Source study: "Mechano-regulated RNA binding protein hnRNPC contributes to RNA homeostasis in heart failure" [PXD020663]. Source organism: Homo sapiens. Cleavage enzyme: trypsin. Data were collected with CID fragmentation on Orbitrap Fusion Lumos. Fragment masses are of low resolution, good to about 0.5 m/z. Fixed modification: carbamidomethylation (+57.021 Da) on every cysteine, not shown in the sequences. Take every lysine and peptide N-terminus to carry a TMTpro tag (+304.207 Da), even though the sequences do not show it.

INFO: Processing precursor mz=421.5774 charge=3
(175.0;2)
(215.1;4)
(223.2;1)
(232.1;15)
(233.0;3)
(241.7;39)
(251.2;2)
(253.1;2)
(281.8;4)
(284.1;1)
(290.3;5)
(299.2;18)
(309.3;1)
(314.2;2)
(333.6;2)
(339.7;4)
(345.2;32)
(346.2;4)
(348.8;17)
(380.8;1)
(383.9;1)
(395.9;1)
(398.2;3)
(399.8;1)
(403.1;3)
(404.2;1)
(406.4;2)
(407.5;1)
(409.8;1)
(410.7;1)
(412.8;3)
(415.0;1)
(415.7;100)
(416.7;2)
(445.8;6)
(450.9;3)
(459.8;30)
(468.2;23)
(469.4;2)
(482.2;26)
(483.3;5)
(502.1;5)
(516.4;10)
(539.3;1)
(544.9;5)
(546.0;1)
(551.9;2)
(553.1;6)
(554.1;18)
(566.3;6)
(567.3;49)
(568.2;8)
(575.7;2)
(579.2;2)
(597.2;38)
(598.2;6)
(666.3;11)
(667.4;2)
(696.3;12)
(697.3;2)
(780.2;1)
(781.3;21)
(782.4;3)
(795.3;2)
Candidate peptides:
* YVVN[Deamidated]HLGR (confident, 99%)
Modifications: deamidation on N4
Formula: C51[13C]7H92N14[15N]2O15
Theoretical neutral mass: 1261.7104 Da
Precursor error: +0.0 ppm
Backbone bonds with an ion: 7 of 7
Protein: NADH dehydrogenase [ubiquinone] 1 alpha subcomplex subunit 9, mitochondrial (NDUFA9, Q16795)
Location: 68-75
Protein's organism: Homo sapiens
Observed mass: 1261.710 Da
Order taken from the database: none
Fragment matches: 175.0 y1, 232.1 y2, 241.7 y4 2+, 299.2 y5 2+, 345.2 y3, 348.8 y6 2+, 398.2 y7 2+, 415.7 precursor-H2O 3+, 459.8 b5 2+, 468.2 b1, 469.4 b1 M+1, 482.2 y4, 483.3 y4 M+1, 516.4 b6 2+, 544.9 b7 2+, 567.3 b2, 568.2 b2 M+1, 597.2 y5, 598.2 y5 M+1, 666.3 b3, 667.4 b3 M+1, 696.3 y6, 697.3 y6 M+1, 781.3 b4, 782.4 b4 M+1